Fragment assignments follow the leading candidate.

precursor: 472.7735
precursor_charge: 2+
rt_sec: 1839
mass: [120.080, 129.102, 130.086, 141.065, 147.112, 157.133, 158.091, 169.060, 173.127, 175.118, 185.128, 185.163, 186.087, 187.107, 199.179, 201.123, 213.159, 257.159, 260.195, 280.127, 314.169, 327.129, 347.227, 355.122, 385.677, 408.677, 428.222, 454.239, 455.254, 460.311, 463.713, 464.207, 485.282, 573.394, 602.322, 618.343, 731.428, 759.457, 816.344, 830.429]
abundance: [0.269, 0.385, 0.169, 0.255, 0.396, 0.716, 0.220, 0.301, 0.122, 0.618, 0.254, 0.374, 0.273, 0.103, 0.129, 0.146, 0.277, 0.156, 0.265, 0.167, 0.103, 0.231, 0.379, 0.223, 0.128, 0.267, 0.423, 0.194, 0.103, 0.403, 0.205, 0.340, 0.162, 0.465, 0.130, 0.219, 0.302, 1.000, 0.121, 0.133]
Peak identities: 129.102: y1-18, 130.086: y1-17, 147.112: y1, 158.091: a2, 169.060: b2-17, 186.087: b2, 260.195: y2, 347.227: y3, 355.122: b4-17, 460.311: y4, 573.394: y5, 759.457: y7
Call: ANGEILSIK - 99%
Mods: none
Elemental formula: C41H73N11O14
Share of listed intensity explained: 40%
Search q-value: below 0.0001
Protein: Large ribosomal subunit protein eL20 (rpl-18A, O44480)
Observed mass: 943.532 Da

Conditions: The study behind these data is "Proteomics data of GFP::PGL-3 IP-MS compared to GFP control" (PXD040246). The sample was prepared from Caenorhabditis elegans. Experimental condition: material: embryos; treatment: heat stress (26 °C); extract: GFP-Trap immunoprecipitation. Proteolytic enzyme: trypsin. Instrument = Orbitrap Exploris 480; fragmentation = HCD.